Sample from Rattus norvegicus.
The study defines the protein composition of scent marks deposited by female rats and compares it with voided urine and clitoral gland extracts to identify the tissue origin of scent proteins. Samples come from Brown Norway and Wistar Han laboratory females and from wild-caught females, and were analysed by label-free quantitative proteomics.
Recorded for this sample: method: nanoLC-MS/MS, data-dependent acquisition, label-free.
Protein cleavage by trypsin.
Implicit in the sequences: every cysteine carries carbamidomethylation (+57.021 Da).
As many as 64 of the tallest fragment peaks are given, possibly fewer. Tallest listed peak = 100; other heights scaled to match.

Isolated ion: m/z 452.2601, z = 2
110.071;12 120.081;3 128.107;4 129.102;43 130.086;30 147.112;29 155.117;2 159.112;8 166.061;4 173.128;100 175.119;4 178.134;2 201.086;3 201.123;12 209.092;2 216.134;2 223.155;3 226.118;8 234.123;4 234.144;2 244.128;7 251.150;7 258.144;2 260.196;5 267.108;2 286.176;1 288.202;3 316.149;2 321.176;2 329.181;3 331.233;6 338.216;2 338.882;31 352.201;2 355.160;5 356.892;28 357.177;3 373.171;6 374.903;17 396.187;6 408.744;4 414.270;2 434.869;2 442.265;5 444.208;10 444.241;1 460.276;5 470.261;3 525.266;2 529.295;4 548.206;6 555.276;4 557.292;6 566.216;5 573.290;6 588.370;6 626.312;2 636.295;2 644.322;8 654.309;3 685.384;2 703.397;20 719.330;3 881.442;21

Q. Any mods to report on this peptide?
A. None to report.

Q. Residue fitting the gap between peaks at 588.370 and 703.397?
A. With a residue mass of 115.027, aspartate (D) matches the gap of 115.027.

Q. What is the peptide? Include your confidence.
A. SLDKEAIK - 0.99

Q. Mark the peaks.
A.
y1-H2O	129.102
y1-NH3	130.086
y1	147.112
a2	173.128
EA internal	201.086
b2	201.123
DK-CO internal	216.134
DK internal	244.128
KE internal	258.144
y2	260.196
y5-NH3++	286.176
b3	316.149
KEA internal	329.181
y3	331.233
y6++	352.201
DKE-H2O internal	355.160
DKE internal	373.171
y7++	408.744
y4-H2O	442.265
DKEA internal	444.208
b4	444.241
y4	460.276
b5-H2O	555.276
b5	573.290
y5	588.370
b6-H2O	626.312
b6	644.322
y6-H2O	685.384
y6	703.397

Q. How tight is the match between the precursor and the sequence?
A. The calculated value is m/z 452.2609, and the resulting error is -1.8 ppm.

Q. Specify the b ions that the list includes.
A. b2, b3, b4, b5 and b6.

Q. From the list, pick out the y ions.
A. y1, y2, y3, y4, y5, y6 and y7.